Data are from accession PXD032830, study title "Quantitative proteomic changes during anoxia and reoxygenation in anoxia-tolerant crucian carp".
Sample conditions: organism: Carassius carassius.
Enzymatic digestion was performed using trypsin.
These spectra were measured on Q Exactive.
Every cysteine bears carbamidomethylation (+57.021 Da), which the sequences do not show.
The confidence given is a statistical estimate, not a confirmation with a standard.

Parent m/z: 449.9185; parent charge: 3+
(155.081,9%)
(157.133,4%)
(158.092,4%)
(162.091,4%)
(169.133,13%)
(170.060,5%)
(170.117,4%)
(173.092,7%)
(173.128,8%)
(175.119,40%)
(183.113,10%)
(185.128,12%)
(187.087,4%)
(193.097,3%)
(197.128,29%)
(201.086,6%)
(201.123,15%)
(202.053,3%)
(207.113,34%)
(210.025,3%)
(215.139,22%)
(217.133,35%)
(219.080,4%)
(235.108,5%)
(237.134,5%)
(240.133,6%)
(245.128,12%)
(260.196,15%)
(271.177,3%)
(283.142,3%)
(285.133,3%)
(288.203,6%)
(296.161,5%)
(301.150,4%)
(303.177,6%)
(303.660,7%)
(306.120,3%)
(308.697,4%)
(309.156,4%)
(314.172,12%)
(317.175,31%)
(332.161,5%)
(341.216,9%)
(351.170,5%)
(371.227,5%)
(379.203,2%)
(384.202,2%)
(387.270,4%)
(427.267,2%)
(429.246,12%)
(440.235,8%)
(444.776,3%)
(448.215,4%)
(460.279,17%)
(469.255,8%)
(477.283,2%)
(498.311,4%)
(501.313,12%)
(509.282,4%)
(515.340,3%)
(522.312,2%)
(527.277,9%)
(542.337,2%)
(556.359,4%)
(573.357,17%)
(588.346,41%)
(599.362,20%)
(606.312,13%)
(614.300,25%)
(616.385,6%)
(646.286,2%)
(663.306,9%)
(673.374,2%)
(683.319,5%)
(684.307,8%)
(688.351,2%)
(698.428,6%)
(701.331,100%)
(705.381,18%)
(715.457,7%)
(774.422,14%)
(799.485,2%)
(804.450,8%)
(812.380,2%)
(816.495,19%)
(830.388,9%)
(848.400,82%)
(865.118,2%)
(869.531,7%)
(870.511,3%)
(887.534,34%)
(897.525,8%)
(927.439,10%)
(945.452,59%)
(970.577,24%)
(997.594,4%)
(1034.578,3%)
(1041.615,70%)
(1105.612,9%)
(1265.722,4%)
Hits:
1. EIAM(ox)ATVTALRR	0.98
Chemical formula: C56H102N18O18S
Theoretical neutral mass: 1346.7340 Da
Share of listed intensity explained: 26%
Measured neutral mass: 1346.734 Da
Stretches of unproven order: E1-I2, A9-R11
Identified fragments: y1 (175.12), y4 (515.34), y5 (616.39), y5^2 (308.70), y6 (715.46), y7 (816.50), y8 (887.53), y9 (1034.58), y10 (1105.61), b3 (314.17), y1-NH3 (158.09), y4-NH3 (498.31), y5-NH3 (599.36), y6-NH3 (698.43), y7-NH3 (799.49), y8-H2O (869.53), y8-NH3 (870.51), y9-CH4SO (970.58), y9-NH3^2 (509.28), y10-CH4SO (1041.62), b3-H2O (296.16), a2 (215.14)